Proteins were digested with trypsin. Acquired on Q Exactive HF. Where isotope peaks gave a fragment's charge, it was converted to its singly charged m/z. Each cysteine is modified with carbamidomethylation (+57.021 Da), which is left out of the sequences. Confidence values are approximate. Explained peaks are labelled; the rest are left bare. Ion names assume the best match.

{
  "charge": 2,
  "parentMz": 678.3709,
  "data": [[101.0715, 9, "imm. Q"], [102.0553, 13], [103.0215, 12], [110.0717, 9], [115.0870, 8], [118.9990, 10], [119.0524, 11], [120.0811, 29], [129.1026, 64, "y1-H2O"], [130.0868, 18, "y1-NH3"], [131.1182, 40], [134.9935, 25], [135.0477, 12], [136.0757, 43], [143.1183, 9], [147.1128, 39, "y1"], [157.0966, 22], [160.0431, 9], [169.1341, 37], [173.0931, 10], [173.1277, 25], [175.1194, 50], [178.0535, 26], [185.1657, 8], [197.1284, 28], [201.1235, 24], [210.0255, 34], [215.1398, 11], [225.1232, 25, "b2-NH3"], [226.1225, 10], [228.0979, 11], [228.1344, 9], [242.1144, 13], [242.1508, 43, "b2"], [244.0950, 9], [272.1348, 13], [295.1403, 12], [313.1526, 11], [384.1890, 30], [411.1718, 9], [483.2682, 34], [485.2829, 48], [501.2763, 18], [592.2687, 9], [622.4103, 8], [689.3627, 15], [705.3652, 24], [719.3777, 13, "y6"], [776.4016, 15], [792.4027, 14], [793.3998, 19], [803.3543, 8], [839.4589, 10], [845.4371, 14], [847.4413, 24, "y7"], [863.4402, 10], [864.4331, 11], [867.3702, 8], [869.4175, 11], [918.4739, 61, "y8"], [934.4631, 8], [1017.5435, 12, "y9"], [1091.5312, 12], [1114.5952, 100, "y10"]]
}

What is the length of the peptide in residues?
It contains 12 residues.

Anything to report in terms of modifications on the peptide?
No, nothing to report.

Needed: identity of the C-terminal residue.
Lysine (K)

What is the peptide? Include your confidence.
{"IQPVAQDMNLVK": "very high"}